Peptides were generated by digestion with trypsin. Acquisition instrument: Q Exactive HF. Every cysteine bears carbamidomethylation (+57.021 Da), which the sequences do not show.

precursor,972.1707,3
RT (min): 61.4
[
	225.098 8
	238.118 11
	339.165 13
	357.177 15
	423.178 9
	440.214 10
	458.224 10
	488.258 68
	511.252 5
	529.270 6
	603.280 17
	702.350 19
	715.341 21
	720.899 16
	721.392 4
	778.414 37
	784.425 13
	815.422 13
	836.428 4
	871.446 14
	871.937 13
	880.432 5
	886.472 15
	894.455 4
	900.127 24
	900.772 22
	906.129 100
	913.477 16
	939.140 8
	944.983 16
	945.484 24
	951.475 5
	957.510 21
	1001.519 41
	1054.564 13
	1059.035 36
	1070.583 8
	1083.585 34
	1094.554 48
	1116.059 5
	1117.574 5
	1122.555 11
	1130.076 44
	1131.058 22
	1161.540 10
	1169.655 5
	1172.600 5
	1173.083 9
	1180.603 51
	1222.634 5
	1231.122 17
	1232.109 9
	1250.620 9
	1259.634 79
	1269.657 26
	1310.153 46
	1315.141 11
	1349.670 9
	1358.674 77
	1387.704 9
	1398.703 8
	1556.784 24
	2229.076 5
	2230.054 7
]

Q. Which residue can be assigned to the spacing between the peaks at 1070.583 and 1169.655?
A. Peak-to-peak difference 99.072; matches valine (V), residue mass 99.068.

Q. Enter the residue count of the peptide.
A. A total of 28 residues.

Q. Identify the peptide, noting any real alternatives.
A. VVPTGTTAADLFADDRDVIAALVDGQQR - firm, 99%

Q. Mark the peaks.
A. 488.258 is y4+; 603.280 is y5+; 702.350 is y6+; 815.422 is y7+; 886.472 is y8+; 957.510 is y9+; 1070.583 is y10+; 1169.655 is y11+; 720.899 is y13++; 778.414 is y14++; 871.446 is y16++; 944.983 is y17++; 1001.519 is y18++; 1059.035 is y19++; 1094.554 is y20++; 1130.076 is y21++; 1180.603 is y22++; 1231.122 is y23++; 1259.634 is y24++; 1310.153 is y25++; 1358.674 is y26++; 939.140 is y27+++; 913.477 is b10+; 1250.620 is y24-H2O++; 1349.670 is y26-H2O++; 357.177 is internal PTGT; 458.224 is internal PTGTT; 945.484 is y17++ isotope